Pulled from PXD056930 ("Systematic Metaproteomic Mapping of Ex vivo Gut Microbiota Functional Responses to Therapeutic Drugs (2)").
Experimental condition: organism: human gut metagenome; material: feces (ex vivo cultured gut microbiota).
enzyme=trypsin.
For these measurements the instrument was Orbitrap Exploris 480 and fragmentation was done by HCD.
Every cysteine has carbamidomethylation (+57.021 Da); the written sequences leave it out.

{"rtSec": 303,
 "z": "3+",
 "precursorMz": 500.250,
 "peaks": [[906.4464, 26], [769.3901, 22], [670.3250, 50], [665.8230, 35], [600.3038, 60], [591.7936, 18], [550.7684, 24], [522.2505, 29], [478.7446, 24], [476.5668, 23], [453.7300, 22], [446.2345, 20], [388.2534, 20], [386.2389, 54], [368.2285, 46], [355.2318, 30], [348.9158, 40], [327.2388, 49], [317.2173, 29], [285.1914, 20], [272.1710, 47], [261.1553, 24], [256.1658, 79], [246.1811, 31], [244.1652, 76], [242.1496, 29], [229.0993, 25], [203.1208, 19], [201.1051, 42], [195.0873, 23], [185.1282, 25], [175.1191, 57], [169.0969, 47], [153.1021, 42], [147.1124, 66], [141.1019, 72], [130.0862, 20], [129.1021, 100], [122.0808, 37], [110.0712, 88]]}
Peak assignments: {"110.0712": "imm H", "129.1021": "y1-H2O", "130.0862": "y1-NH3", "141.1019": "a2", "147.1124": "y1", "169.0969": "b2", "261.1553": "y2", "446.2345": "y4", "453.7300": "y8(2+)", "476.5668": "y13(3+)", "522.2505": "internal PMVGH", "550.7684": "y10(2+)", "591.7936": "y11-NH3(2+)", "600.3038": "y11(2+)", "665.8230": "y12(2+)", "670.3250": "y6", "769.3901": "y7", "906.4464": "y8"}
Match: APMVGHHVSHANNK
ID confidence: 99%
PTMs: none
Chemical formula: C63H99N23O18S
Explained intensity: 47%
Backbone bonds with an ion: 10 of 13
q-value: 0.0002
Measured neutral mass: 1497.728 Da
Order taken from the database: G5-H6, S9-H10, A11-N12